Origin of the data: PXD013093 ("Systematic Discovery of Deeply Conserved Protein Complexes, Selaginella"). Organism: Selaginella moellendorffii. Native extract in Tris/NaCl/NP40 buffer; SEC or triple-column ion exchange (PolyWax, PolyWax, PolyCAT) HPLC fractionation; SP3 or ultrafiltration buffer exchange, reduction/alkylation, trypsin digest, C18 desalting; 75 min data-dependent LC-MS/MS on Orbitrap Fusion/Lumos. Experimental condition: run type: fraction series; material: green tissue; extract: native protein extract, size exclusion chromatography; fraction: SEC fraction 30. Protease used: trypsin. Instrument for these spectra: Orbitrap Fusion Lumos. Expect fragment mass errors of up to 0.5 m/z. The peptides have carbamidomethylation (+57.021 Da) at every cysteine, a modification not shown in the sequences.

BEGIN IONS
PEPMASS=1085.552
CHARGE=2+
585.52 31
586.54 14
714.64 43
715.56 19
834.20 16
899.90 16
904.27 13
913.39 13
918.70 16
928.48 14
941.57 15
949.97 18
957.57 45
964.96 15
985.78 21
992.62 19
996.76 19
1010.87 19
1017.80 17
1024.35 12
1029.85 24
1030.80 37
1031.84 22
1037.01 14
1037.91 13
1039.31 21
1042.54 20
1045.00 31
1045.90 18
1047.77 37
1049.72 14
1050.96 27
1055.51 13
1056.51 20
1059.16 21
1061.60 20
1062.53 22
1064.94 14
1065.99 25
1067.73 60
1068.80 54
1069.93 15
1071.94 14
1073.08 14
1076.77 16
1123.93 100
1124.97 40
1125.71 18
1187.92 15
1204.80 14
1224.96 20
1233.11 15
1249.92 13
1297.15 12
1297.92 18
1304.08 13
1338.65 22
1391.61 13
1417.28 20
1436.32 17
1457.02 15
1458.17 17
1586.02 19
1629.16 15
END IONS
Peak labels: 585.52 = y5 | 714.64 = y6 | 1123.93 = y10 | 1224.96 = y11 | 1629.16 = y14 | 964.96 = y16^2 | 1047.77 = b8 | 1457.02 = b12 | 1586.02 = b13 | 928.48 = b7-H2O | 1030.80 = b8-NH3 | 918.70 = a7 | 1076.77 = precursor-H2O^2 | 586.54 = y5 13C | 715.56 = y6 13C | 1031.84 = b8-NH3 13C | 1124.97 = y10 13C | 1458.17 = b12 13C
Proposed peptide: QNLWEM[Oxidation]QTPQAIEPSLLR - 90%
Modifications: oxidation on M6 | Chemical formula: C95H152N26O30S | Intensity explained: 35% | Observed mass: 2169.089 Da